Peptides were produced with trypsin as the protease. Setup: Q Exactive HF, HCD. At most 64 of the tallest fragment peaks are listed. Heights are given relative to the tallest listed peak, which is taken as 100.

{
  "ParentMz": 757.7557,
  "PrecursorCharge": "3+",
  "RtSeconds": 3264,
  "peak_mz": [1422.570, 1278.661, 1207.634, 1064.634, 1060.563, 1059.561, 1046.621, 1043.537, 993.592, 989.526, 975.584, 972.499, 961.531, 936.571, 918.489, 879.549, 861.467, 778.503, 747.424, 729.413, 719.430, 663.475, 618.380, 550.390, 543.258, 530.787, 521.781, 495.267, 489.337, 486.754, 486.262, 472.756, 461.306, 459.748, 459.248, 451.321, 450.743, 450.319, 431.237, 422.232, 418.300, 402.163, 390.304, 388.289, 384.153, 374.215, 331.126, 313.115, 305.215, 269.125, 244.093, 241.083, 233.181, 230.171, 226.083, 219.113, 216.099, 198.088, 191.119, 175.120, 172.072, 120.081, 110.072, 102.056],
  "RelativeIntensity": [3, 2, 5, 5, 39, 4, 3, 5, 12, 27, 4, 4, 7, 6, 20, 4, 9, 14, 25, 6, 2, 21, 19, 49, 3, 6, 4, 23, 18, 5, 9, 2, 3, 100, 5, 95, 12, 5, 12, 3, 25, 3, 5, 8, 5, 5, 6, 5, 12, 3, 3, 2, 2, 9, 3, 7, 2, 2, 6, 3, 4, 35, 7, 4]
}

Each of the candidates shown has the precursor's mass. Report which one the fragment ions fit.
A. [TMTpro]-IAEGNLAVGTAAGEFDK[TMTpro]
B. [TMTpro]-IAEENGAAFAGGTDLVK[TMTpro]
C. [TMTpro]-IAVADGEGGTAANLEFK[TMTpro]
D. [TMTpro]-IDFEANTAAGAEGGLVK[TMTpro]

Option: B; peptide: [TMTpro]-IAEENGAAFAGGTDLVK[TMTpro]. Per candidate, the matched b and y ions number 4 for A, 18 for B, 3 for C and 4 for D.

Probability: 0.99
Assignments:
m/z 451.32: y1
m/z 550.39: y2
m/z 663.48: y3
m/z 778.50: y4
m/z 879.55: y5
m/z 936.57: y6
m/z 993.59: y7
m/z 1064.63: y8
m/z 418.30: b1
m/z 489.34: b2
m/z 618.38: b3
m/z 747.42: b4
m/z 861.47: b5
m/z 918.49: b6
m/z 989.53: b7
m/z 1060.56: b8
m/z 1207.63: b9
m/z 1278.66: b10
m/z 975.58: y7-H2O
m/z 1046.62: y8-H2O
m/z 729.41: b4-H2O
m/z 972.50: b7-NH3
m/z 1043.54: b8-NH3
m/z 390.30: a1
m/z 719.43: a4
m/z 961.53: a7
m/z 172.07: internal NG
m/z 191.12: internal AF-CO
m/z 198.09: internal GGT-H2O
m/z 216.10: internal GGT
m/z 219.11: internal AF
m/z 226.08: internal EN-H2O
m/z 244.09: internal EN
m/z 331.13: internal GGTD
m/z 102.06: immonium E
m/z 120.08: immonium F
m/z 305.22: whole tag